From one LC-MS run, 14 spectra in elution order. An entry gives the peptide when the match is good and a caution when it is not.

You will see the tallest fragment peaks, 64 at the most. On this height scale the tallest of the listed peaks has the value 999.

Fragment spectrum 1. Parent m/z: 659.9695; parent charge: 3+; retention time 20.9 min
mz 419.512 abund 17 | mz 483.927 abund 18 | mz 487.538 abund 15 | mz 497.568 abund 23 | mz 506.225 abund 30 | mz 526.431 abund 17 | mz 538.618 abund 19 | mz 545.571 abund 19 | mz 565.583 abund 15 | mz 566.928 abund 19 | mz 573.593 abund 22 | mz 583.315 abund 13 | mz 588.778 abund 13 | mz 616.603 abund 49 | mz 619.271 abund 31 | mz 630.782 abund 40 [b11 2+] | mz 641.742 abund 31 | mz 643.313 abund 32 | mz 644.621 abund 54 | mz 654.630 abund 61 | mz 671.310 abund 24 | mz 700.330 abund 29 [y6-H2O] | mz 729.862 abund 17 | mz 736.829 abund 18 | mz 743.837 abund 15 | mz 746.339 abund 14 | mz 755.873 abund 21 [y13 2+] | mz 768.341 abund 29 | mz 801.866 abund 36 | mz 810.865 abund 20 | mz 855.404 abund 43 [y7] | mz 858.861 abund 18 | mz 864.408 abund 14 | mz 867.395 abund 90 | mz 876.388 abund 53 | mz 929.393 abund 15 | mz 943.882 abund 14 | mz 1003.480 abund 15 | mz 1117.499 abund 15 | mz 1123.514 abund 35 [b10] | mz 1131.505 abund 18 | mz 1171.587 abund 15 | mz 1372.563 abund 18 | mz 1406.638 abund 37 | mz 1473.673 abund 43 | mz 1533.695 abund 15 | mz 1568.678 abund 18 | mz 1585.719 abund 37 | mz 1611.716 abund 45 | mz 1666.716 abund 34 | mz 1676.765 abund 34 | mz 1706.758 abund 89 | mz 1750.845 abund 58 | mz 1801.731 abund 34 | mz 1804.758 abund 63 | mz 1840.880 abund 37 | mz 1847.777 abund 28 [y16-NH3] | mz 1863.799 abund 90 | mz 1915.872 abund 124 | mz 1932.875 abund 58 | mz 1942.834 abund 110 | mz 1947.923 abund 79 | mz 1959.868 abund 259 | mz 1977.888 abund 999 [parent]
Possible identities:
  LNSEQSQALQHQQETGR + an aluminium ion in place of three protons (+23.958 Da) (site open) 30%

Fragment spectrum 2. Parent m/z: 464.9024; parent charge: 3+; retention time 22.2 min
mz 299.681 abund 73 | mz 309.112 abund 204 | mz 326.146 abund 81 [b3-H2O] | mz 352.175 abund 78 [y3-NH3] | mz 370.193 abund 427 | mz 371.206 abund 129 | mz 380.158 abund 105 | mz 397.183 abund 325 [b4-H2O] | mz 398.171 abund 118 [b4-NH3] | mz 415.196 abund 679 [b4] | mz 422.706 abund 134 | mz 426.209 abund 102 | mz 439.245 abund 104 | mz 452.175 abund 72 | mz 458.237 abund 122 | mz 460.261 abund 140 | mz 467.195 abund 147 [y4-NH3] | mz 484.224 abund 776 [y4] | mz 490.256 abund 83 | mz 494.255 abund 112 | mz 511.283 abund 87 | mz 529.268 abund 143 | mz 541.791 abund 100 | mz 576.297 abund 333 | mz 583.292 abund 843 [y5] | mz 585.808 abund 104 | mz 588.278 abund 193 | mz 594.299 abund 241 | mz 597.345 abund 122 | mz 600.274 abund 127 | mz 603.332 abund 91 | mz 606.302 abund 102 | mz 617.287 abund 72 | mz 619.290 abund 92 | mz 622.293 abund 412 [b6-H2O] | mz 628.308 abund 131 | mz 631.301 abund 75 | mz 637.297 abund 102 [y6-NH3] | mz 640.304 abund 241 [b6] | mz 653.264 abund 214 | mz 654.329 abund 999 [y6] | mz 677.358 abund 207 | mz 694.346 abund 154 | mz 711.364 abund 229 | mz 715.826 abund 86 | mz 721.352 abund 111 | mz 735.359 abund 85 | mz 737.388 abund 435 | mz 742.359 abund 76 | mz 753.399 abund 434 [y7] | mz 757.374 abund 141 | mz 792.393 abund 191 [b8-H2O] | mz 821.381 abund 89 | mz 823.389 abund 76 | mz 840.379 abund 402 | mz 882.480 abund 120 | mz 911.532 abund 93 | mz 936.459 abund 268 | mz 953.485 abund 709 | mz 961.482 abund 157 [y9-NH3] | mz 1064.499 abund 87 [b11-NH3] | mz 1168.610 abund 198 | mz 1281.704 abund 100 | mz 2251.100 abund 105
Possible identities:
  QQSAPQVAVN[Deamidated]GHR 65%
  QQSAPQVAVNGHR[Deamidated] 20%
The site of the modification is ambiguous.

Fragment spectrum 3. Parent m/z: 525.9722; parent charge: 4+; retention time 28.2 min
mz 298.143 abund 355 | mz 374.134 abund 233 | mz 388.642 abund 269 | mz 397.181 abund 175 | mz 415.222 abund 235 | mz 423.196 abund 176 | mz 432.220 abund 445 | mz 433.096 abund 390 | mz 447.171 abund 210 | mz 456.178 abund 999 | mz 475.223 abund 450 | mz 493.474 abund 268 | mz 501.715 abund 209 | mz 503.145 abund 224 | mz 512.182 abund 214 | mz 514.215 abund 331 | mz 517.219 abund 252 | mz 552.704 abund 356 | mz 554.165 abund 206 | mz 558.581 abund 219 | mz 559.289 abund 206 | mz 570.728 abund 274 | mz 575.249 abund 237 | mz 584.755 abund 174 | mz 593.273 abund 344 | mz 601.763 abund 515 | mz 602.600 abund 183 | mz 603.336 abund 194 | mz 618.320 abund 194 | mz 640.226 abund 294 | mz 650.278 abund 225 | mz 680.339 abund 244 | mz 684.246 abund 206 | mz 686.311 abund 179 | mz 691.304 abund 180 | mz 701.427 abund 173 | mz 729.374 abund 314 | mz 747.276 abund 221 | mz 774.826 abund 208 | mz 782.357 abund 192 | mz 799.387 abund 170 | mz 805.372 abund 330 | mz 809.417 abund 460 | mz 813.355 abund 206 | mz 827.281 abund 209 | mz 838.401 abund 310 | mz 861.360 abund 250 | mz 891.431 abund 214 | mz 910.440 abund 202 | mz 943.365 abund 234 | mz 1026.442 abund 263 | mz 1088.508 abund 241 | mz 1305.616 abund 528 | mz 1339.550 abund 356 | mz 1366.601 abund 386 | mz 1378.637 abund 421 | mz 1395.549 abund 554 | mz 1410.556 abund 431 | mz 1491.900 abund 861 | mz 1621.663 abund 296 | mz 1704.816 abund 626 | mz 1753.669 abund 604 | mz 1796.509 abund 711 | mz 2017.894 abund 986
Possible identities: unassigned

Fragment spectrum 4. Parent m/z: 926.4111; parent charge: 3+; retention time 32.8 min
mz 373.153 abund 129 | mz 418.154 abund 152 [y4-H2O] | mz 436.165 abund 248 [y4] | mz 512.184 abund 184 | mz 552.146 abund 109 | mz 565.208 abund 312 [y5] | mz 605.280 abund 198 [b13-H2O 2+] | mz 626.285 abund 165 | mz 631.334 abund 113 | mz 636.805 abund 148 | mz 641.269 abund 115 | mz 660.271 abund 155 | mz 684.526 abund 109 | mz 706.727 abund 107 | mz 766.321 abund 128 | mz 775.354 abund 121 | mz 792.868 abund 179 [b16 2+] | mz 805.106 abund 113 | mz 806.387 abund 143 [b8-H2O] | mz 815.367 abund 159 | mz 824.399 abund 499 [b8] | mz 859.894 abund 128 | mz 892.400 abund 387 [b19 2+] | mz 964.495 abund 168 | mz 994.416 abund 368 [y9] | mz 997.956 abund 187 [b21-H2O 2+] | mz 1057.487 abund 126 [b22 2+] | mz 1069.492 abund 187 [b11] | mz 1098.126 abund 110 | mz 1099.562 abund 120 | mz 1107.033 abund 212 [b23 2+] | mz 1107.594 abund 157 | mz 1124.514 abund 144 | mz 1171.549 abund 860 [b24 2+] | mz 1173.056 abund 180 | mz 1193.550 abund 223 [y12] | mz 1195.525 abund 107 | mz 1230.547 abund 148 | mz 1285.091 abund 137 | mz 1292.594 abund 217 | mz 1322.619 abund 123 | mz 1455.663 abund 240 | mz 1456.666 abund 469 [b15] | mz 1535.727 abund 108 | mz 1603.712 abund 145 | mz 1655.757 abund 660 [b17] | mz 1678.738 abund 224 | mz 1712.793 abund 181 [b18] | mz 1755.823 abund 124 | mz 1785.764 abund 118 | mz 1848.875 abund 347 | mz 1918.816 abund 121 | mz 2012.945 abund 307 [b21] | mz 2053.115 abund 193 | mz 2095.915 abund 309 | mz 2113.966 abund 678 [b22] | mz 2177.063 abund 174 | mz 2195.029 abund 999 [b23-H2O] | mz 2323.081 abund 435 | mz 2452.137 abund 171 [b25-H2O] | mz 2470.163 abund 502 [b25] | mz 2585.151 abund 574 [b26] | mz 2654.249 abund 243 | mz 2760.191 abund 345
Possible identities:
  AHQTGETVTGSGTQTQAGATQTVEQDSS 90%

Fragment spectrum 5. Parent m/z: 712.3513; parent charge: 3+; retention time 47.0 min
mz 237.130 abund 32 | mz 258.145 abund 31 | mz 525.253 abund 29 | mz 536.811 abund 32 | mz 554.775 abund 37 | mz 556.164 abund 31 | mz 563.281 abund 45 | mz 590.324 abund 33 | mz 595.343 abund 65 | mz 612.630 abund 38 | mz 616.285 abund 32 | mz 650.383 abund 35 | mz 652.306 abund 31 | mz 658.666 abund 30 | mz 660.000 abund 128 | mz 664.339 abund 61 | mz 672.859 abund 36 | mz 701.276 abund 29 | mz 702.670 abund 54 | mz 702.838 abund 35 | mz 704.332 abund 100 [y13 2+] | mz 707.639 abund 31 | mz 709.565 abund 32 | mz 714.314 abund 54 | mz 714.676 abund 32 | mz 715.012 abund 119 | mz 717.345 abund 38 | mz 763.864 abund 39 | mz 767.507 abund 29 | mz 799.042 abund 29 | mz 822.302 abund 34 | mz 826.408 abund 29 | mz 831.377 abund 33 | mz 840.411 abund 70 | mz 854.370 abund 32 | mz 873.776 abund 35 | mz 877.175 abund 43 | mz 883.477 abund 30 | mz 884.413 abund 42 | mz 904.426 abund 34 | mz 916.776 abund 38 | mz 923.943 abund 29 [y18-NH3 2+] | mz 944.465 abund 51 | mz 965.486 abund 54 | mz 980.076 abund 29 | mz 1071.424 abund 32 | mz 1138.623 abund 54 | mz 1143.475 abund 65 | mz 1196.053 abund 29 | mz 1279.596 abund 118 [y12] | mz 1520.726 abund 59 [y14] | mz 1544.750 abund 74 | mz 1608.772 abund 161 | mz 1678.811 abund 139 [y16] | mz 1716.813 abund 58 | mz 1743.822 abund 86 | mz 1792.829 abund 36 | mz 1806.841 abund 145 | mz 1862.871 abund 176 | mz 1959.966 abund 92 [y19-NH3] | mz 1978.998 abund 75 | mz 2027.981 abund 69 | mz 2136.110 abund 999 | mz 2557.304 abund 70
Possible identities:
  ASLGQASIQN[Deamidated]GKDSLTM[Oxidation]PGSR 20%
  ASLGQASIQN[Deamidated]GKDSLTMP[Oxidation]GSR 15%
The site of the modification is ambiguous.

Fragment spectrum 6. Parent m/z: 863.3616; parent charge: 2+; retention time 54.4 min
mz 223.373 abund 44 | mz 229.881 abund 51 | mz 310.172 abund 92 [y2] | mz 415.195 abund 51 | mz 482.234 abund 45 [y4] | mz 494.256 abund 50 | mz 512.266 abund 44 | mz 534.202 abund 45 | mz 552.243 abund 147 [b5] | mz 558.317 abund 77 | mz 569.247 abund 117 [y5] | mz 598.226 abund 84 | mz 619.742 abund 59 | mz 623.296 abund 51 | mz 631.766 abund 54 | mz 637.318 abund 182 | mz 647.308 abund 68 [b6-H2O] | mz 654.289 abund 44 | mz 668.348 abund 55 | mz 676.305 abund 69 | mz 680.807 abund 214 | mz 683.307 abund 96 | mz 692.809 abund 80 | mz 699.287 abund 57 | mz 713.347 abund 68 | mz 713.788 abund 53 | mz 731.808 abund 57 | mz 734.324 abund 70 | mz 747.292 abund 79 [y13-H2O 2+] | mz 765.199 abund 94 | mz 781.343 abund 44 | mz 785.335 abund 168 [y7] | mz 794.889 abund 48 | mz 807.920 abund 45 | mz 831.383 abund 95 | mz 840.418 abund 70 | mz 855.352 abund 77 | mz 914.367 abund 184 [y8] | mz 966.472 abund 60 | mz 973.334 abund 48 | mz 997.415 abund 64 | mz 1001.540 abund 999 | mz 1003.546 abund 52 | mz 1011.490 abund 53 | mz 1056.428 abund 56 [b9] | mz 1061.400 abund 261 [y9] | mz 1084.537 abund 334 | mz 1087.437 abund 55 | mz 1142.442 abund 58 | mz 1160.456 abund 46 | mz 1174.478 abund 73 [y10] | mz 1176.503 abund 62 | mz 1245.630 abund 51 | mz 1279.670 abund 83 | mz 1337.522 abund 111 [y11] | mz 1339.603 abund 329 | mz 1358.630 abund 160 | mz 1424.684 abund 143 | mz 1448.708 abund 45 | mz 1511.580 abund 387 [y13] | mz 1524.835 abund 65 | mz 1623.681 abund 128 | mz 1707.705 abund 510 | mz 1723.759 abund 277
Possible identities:
  TLSSM[Dioxidation]IM[Oxidation]EDTSGDYK 90%

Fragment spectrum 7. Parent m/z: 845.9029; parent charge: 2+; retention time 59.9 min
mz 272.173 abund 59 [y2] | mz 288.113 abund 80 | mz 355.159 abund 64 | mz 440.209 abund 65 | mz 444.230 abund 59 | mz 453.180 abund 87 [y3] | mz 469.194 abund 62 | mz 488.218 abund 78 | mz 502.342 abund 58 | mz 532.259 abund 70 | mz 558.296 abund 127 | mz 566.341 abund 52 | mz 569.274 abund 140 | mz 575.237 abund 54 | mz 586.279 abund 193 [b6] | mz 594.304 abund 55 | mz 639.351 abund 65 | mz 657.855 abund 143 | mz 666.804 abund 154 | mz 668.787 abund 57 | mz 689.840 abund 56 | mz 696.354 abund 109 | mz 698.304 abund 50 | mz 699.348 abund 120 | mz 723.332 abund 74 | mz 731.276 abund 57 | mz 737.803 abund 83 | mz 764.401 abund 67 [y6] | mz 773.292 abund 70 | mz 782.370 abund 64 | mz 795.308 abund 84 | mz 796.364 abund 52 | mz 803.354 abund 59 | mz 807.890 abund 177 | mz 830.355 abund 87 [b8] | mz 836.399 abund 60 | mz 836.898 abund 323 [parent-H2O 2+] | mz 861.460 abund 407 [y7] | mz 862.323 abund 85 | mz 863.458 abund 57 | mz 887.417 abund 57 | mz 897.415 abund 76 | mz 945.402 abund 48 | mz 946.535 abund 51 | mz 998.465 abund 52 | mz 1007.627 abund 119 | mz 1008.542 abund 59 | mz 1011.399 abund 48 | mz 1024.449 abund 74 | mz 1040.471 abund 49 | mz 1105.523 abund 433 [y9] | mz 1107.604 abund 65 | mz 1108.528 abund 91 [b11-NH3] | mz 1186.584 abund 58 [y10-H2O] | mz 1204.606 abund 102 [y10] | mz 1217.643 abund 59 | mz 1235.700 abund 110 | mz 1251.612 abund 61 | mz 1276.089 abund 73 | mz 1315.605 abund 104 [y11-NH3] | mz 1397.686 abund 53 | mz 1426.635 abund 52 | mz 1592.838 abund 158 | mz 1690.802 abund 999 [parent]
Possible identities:
  TEGAQVDEPVVIT[Phospho]PR 65%

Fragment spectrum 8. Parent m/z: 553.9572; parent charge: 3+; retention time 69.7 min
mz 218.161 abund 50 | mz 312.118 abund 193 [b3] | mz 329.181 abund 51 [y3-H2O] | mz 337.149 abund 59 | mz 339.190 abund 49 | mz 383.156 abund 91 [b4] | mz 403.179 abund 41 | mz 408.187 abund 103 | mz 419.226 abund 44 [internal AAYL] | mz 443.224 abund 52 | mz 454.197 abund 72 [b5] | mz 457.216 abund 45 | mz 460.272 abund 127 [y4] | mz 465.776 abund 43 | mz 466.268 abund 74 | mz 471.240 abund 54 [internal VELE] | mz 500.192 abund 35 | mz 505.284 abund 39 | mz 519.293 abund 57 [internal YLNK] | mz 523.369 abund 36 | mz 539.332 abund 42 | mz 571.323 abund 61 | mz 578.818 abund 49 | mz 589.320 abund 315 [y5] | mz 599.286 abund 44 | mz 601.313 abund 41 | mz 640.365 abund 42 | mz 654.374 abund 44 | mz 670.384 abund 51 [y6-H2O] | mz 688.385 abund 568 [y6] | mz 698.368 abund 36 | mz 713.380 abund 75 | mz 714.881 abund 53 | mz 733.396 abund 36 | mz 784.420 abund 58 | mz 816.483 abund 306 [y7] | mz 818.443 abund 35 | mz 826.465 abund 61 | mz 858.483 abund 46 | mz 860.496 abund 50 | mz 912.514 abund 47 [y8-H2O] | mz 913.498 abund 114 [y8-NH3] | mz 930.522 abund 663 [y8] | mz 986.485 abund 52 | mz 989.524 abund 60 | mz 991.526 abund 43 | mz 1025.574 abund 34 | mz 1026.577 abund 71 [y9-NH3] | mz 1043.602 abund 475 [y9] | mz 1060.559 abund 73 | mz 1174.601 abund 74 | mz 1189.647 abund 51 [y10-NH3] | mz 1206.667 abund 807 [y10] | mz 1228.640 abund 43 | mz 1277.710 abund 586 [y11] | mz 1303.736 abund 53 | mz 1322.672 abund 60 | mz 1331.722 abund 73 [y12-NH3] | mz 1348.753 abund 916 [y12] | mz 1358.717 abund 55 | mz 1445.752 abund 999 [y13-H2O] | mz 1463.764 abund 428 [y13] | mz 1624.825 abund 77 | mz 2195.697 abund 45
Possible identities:
  D[Dehydrated]VDAAYLNKVELEAK 45%
  DVD[Dehydrated]AAYLNKVELEAK 40%
The site of the modification is ambiguous.

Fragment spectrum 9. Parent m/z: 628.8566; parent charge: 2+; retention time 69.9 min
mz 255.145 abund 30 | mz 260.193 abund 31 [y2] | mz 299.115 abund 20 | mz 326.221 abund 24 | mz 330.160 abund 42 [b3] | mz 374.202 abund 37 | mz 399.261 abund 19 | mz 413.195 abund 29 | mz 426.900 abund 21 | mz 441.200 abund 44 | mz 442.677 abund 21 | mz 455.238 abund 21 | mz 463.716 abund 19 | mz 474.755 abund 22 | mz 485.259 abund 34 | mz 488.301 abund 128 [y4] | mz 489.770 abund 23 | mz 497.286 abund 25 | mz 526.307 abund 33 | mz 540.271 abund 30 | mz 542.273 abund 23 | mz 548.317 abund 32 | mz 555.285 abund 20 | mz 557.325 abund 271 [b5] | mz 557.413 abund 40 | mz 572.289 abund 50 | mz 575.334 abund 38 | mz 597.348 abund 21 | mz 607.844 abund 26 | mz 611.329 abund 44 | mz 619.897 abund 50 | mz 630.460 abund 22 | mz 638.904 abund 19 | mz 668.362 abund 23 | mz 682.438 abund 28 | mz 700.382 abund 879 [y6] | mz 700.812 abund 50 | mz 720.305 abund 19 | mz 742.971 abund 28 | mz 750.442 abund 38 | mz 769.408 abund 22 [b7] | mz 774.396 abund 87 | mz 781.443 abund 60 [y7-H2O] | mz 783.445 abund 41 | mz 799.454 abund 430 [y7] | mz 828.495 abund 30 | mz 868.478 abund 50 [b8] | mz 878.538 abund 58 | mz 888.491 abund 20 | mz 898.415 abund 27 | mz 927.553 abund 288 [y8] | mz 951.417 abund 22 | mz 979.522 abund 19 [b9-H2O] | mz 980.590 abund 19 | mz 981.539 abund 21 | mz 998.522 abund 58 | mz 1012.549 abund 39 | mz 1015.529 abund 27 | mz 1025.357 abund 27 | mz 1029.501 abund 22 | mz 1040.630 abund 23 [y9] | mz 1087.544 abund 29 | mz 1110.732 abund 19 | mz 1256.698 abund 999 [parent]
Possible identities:
  SEIKVPDVELK 99%

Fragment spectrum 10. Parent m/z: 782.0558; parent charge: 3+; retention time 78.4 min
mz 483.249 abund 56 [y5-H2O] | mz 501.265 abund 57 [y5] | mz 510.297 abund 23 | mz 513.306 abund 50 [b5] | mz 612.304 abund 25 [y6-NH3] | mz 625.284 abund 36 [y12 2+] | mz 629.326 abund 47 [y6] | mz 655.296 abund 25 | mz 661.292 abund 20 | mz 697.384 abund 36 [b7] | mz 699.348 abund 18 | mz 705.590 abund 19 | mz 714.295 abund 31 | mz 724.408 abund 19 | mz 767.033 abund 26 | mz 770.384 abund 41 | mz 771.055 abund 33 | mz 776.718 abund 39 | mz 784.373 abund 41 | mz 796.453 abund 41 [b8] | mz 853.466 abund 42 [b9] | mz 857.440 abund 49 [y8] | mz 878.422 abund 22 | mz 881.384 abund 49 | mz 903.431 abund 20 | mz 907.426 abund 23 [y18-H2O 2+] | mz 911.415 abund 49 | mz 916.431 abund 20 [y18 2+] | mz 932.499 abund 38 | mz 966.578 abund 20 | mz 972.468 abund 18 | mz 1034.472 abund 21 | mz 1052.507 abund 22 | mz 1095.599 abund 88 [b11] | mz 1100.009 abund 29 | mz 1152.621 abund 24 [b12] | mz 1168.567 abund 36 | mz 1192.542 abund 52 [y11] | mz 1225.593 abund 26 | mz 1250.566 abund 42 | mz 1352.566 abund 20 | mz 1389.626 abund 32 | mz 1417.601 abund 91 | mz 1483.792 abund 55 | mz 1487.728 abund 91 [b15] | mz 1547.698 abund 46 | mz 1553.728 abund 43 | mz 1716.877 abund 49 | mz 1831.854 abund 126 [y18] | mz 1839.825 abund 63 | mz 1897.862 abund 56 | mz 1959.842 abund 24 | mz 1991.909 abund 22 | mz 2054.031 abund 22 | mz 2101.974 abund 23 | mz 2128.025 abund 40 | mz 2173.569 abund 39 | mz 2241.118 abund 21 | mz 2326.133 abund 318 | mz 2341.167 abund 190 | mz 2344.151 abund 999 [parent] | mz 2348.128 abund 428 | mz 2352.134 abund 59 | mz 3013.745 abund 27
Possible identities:
  IKGDVPSVGLEGPDVDLQGPEAK + an aluminium ion in place of three protons (+23.958 Da) (site open) 40%

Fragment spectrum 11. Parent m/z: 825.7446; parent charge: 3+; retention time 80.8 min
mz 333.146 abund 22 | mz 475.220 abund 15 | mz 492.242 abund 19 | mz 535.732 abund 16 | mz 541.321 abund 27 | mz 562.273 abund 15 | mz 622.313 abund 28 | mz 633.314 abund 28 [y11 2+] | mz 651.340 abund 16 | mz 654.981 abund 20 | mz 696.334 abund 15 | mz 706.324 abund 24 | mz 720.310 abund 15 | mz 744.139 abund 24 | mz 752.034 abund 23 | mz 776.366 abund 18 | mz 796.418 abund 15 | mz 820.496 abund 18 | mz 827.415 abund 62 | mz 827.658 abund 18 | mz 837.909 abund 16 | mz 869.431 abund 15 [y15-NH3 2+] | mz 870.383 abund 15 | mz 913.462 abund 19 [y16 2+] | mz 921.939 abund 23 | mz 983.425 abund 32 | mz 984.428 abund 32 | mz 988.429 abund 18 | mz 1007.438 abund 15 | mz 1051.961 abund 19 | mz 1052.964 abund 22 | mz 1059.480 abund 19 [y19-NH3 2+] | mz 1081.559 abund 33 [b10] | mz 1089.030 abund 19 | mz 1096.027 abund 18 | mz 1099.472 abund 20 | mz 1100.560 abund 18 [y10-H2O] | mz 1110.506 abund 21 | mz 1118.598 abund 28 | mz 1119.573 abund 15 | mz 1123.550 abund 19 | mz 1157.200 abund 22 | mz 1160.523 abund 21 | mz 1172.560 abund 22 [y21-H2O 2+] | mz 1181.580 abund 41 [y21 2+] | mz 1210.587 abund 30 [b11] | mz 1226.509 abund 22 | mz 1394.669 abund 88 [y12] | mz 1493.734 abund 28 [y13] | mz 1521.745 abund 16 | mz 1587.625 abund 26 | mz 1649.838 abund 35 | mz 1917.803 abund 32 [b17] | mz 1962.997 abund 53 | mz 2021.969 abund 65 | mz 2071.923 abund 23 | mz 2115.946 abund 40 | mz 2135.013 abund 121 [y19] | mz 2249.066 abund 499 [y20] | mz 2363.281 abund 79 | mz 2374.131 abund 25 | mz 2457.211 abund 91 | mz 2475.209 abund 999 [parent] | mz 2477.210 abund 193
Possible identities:
  ILNN[Deamidated]GHAFNVEFDDSQDKAVLK 50%
  ILN[Deamidated]NGHAFNVEFDDSQDKAVLK 5%
The site of the modification is ambiguous.

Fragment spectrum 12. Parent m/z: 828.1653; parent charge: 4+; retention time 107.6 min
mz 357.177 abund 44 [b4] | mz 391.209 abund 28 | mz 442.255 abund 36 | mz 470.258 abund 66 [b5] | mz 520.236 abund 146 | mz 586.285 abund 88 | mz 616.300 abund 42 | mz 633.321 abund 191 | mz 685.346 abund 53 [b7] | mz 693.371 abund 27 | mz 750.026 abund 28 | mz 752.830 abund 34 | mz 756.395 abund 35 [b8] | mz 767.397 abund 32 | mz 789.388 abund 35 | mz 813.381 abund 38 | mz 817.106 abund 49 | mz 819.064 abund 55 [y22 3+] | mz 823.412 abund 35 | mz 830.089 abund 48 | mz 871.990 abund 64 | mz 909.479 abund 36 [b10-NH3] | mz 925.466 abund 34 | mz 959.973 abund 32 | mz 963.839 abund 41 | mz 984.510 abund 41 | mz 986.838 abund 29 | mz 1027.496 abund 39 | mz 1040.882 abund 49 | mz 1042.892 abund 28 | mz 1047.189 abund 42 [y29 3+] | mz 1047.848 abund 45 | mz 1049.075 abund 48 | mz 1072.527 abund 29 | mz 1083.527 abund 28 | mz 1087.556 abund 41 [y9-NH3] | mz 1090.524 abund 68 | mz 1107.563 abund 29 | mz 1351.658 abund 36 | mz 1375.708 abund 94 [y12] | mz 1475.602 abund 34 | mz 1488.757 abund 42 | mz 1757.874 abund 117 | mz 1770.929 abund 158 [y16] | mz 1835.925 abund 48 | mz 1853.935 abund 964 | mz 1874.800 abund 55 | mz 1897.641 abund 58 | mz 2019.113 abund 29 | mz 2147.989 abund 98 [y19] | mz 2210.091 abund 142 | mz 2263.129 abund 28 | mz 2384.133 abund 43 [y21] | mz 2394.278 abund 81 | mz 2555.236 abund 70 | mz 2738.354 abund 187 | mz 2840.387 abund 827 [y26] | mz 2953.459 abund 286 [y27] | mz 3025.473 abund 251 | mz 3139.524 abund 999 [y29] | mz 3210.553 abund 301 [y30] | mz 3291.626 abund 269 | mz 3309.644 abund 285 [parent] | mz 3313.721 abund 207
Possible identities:
  VADALTNAVAHVDDM[Oxidation]PNALSALSDLHAHK[Formyl]LR 25%
  VADALTNAVAHVDDM[Oxidation]PNALSALS[Formyl]DLHAHKLR 10%
The site of the modification is ambiguous.

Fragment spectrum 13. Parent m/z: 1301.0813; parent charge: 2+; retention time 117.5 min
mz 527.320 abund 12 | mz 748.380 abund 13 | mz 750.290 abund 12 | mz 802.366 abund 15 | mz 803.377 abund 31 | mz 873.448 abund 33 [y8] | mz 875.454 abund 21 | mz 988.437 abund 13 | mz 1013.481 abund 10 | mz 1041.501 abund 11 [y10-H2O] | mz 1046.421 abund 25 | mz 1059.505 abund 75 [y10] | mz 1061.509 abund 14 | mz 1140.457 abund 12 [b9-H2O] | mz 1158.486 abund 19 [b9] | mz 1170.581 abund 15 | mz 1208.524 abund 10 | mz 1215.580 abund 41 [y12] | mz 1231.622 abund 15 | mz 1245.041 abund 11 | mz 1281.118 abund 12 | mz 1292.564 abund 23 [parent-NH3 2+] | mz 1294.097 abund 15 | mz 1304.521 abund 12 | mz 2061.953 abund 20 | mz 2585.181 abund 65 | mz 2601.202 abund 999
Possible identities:
  IYDDDFFQNLDGVAN[Deamidated]ALDNVDAR 40%
  IYDDDFFQNLDGVANALDN[Deamidated]VDAR 15%
The site of the modification is ambiguous.

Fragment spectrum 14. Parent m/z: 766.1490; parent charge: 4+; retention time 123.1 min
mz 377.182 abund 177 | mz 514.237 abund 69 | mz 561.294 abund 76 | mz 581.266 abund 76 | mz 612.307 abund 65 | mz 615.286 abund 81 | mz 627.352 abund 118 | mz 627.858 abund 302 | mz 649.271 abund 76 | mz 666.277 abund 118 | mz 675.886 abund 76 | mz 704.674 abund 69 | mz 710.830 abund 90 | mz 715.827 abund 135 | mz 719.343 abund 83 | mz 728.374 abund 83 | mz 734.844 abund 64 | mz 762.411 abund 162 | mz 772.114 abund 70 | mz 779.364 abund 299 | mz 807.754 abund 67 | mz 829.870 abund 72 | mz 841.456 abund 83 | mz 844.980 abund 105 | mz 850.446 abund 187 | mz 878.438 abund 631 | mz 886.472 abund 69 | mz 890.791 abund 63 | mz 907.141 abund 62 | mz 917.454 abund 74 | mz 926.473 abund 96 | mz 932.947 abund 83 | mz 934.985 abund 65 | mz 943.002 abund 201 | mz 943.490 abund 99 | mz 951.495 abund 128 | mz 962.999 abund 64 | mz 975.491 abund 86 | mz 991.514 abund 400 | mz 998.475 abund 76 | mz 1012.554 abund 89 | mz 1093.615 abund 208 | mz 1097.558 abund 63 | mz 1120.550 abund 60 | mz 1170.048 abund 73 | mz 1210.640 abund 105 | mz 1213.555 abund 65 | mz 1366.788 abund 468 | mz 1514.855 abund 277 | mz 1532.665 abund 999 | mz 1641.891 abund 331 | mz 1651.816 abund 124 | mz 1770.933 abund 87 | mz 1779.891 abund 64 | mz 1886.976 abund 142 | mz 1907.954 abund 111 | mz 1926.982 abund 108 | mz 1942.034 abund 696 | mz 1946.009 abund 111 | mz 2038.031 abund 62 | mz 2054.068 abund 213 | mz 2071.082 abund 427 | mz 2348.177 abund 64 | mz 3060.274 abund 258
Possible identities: unassigned

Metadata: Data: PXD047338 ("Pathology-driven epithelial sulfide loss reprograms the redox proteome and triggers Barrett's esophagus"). Sample species: Homo sapiens. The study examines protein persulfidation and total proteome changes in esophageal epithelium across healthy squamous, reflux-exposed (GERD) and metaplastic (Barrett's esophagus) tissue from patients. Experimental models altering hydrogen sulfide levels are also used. Experimental condition: material: esophageal biopsy. The proteins had been digested by trypsin. The instrument used was timsTOF Pro 2.